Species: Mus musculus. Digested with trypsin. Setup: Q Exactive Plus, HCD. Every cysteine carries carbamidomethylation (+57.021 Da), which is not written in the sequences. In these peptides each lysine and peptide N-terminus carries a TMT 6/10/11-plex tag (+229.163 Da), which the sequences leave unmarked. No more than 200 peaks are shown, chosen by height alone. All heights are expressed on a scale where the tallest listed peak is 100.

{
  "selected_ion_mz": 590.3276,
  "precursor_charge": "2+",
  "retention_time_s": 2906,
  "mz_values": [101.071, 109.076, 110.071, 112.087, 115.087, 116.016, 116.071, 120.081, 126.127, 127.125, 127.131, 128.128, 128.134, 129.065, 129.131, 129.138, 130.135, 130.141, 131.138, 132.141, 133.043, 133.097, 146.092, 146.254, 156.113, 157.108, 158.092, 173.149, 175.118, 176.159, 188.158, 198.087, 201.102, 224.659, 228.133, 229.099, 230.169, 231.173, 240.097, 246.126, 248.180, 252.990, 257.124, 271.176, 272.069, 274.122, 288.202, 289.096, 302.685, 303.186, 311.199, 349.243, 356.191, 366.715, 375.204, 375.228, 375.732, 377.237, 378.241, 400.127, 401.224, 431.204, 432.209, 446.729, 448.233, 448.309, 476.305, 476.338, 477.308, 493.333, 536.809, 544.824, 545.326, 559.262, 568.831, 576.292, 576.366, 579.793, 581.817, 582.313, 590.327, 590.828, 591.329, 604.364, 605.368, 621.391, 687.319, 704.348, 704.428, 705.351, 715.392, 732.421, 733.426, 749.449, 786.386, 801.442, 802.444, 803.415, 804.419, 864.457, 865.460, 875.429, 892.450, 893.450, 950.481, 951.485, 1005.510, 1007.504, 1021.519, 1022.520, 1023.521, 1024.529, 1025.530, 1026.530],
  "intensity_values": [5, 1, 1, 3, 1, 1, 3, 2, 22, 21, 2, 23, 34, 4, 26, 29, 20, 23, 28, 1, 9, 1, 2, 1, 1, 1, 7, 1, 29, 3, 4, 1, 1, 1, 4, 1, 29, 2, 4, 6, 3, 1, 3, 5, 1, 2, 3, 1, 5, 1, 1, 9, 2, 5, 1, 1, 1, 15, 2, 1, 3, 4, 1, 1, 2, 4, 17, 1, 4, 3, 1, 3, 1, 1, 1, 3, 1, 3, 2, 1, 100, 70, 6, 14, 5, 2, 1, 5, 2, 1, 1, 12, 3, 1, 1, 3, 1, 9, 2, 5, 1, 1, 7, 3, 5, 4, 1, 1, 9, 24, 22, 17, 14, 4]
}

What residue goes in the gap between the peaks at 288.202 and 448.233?
The observed gap, 160.031, agrees with the residue mass of cysteine (C) with carbamidomethylation, 160.031.

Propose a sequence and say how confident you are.
FVQQCIR
Posterior probability: 99%

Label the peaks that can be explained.
101.071,Imm-Q
112.087,Imm-R-NH3
120.081,Imm-F
126.127,reporter ion
127.125,reporter ion
127.131,reporter ion
128.128,reporter ion
128.134,reporter ion
129.131,reporter ion
129.138,reporter ion
130.135,reporter ion
130.141,reporter ion
131.138,reporter ion
132.141,reporter ion 13C
133.043,Imm-C(cam)
157.108,y1-H2O
158.092,y1-NH3
175.118,y1
228.133,int(VQ)
230.169,cleaved tag
231.173,cleaved tag 13C
246.126,int(CI-CO)
257.124,int(QQ)
271.176,y2-NH3
274.122,int(CI)
288.202,y2
289.096,int(QC)
349.243,a1
356.191,int(VQQ)
377.237,b1
378.241,b1 13C
431.204,y3-NH3
432.209,y3-NH3 13C
448.233,y3
448.309,a2
476.305,b2
477.308,b2 13C
559.262,y4-NH3
576.292,y4
576.366,a3
581.817,prec-NH3²⁺
590.327,prec²⁺
590.828,prec²⁺ 13C
591.329,prec²⁺ 13C2
604.364,b3
605.368,b3 13C
687.319,y5-NH3
704.348,y5
704.428,a4
705.351,y5 13C
715.392,b4-NH3
732.421,b4
733.426,b4 13C
786.386,y6-NH3
803.415,y6
804.419,y6 13C
864.457,a5
865.460,a5 13C
875.429,b5-NH3
892.450,b5
893.450,b5 13C

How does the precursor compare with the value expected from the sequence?
Calc. m/z 590.3289, error -2.2 ppm.

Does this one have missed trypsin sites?
No missed sites.

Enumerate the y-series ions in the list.
y1, y2, y3, y4, y5 and y6.

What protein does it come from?
Rho GTPase-activating protein 27 (Arhgap27, A2AB59), residues 693 to 699.